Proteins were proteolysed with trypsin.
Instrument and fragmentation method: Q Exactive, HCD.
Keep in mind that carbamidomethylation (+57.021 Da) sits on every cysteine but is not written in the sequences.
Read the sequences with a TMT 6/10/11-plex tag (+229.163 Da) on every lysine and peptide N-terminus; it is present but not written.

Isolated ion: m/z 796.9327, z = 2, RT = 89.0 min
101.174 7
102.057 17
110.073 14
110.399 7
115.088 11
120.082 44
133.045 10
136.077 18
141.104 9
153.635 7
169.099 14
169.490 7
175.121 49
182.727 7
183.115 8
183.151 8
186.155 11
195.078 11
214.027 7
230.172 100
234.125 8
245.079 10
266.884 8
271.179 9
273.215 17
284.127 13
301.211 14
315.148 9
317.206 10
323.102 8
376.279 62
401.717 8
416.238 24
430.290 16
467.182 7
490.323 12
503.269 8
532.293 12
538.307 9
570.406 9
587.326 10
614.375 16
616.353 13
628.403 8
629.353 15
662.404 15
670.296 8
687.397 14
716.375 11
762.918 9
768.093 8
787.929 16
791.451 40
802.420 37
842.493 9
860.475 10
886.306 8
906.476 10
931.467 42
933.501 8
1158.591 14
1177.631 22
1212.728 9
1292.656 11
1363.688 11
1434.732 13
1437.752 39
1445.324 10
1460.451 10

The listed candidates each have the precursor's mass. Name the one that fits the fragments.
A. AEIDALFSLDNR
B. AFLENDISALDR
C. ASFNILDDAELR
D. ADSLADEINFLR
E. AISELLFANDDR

Option D, ADSLADEINFLR. The counts of b and y ions that match are 4 for A, 3 for B, 3 for C, 14 for D and 3 for E.

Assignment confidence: near certain, 99%
Assigned peaks: 175.121 (y1); 662.404 (y5); 791.451 (y6); 906.476 (y7); 1177.631 (y10); 1292.656 (y11); 301.211 (b1); 416.238 (b2); 503.269 (b3); 616.353 (b4); 687.397 (b5); 802.420 (b6); 931.467 (b7); 1158.591 (b9); 271.179 (y2-NH3); 532.293 (y4-NH3); 273.215 (a1); 787.929 (prec-H2O 2+); 102.057 (immonium E); 120.082 (immonium F); 230.172 (cleaved tag)